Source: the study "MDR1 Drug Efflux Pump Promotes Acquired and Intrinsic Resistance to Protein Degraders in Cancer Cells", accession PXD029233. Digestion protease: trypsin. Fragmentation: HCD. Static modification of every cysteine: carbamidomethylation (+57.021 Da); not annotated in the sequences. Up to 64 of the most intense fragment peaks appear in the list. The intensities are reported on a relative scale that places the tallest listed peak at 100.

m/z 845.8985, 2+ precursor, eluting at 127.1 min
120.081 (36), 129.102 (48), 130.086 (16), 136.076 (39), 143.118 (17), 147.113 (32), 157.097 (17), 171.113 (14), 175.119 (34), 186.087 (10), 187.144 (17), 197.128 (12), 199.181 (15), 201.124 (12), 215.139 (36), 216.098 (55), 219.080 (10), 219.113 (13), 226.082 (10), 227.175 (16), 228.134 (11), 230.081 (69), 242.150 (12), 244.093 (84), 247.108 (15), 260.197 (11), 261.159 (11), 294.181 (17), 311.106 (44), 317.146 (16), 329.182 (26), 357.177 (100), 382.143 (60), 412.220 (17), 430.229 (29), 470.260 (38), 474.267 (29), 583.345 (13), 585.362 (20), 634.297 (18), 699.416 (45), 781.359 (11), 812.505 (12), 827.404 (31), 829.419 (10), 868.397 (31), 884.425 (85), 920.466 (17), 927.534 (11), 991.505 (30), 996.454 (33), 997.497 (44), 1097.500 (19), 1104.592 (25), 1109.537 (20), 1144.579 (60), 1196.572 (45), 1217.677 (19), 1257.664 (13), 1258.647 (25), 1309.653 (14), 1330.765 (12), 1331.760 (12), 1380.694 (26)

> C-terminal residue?
Arginine [R].

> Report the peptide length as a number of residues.
It contains 14 residues.

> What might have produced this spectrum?
YM[+15.9949]ALSLQSFCPTTR
Certainty: firm, 99%

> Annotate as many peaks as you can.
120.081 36 Imm-F
129.102 48 ?
130.086 16 ?
136.076 39 Imm-Y
143.118 17 ?
147.113 32 ?
157.097 17 ?
171.113 14 ?
175.119 34 y1
186.087 10 ?
187.144 17 ?
197.128 12 ?
199.181 15 ?
201.124 12 ?
215.139 36 ?
216.098 55 ?
219.080 10 ?
219.113 13 ?
226.082 10 ?
227.175 16 ?
228.134 11 ?
230.081 69 ?
242.150 12 ?
244.093 84 ?
247.108 15 b2-CH4SO
260.197 11 ?
261.159 11 ?
294.181 17 ?
311.106 44 b2
317.146 16 ?
329.182 26 internal-SLQ
357.177 100 ?
382.143 60 b3
412.220 17 ?
430.229 29 ?
470.260 38 ?
474.267 29 y4
583.345 13 ?
585.362 20 ?
634.297 18 y5
699.416 45 ?
781.359 11 y6
812.505 12 ?
827.404 31 ?
829.419 10 ?
868.397 31 y7
884.425 85 ?
920.466 17 ?
927.534 11 ?
991.505 30 ?
996.454 33 y8
997.497 44 ?
1097.500 19 ?
1104.592 25 ?
1109.537 20 y9
1144.579 60 ?
1196.572 45 y10
1217.677 19 ?
1257.664 13 ?
1258.647 25 ?
1309.653 14 y11
1330.765 12 ?
1331.760 12 ?
1380.694 26 y12

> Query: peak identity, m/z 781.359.
For m/z 781.359, the assignment is y6: the last 6 residues (FCPTTR), charge 1+.

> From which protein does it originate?
AMP deaminase 2 (AMPD2, Q01433), residues 200 to 213.

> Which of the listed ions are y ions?
y1, y4, y5, y6, y7, y8, y9, y10, y11 and y12.

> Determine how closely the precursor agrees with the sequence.
The expected m/z is 845.9000, making the error -1.8 ppm.